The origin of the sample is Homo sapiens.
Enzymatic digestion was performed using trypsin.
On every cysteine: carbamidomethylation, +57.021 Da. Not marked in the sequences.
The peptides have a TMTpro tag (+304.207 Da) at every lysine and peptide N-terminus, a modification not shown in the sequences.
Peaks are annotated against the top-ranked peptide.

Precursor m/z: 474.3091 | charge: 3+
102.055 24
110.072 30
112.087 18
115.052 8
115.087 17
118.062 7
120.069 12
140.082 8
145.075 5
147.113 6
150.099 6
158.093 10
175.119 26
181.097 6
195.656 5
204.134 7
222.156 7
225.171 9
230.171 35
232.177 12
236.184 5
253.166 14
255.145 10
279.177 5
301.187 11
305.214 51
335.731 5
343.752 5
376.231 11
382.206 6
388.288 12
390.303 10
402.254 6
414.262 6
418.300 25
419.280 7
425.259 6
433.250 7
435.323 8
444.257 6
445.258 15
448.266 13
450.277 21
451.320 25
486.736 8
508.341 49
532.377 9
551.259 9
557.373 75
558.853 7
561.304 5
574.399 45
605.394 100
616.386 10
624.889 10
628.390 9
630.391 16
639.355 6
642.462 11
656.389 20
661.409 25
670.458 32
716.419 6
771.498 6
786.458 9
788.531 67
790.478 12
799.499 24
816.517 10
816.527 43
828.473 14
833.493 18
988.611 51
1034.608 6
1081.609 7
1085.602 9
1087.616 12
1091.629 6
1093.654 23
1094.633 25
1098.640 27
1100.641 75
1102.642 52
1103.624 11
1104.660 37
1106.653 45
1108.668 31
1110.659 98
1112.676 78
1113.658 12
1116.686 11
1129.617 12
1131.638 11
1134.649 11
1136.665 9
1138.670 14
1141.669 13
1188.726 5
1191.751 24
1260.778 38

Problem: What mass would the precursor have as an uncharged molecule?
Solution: That works out to 1419.905 Da: (m/z − 1.00728) × 3.

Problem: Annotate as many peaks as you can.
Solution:
m/z 451.32: y1
m/z 508.34: y2
m/z 605.39: y3
m/z 418.30: b1
m/z 574.40: b2
m/z 816.53: b4
m/z 716.42: y4-H2O
m/z 557.37: b2-NH3
m/z 670.46: b3-NH3
m/z 335.73: b3-NH3 2+
m/z 799.50: b4-NH3
m/z 390.30: a1
m/z 788.53: a4
m/z 102.06: Imm-E
m/z 112.09: Imm-R-NH3
m/z 305.21: tag ion

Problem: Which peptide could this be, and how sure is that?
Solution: LRLEPGK - high; or IRLEPGK - very low
The sequence fits with Ile and with Leu.

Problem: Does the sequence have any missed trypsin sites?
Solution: 1 missed: after R2.